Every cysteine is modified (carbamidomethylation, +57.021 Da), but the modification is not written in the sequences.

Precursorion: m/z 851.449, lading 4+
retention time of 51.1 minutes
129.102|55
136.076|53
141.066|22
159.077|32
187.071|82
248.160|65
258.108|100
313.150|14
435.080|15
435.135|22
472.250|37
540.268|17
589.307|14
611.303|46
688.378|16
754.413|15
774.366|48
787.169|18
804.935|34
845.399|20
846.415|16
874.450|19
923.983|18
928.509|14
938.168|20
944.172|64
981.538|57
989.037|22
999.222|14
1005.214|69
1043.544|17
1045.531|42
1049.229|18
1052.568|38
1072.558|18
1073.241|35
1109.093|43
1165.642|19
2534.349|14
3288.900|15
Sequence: GEAMALNEKQILEKVNSRFVVSLAYAYETK via the M+1 peak
Conf.: fairly high
Modifications: none
Theoretical neutral mass: 3400.7701 Da
Matched intensity: 66%
Protein: G protein-coupled receptor kinase 6 (GRK6, P43250)
Protein's organism: Homo sapiens
Measured neutral mass: 3401.767 Da (M+1 peak)
Order taken from the database: G1-E2, L6-Q10, E13-K14, N16-V21, S22-L23, Y27-E28, T29-K30
Peak annotations: 129.10 y1-H2O, 136.08 immonium Y, 159.08 a2, 187.07 b2, 248.16 y2, 258.11 b3, 540.27 y4, 611.30 y5, 774.37 y6, 845.40 y7, 874.45 y15^2, 923.98 y16^2, 981.54 y25^3, 1005.21 y26^3, 1043.54 y18-H2O^2, 1045.53 y9, 1052.57 y18^2, 1072.56 y28^3, 1109.09 y19^2, 1165.64 y20^2

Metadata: Species sampled: Homo sapiens. Digestion enzyme: trypsin. How were the ions fragmented? By HCD.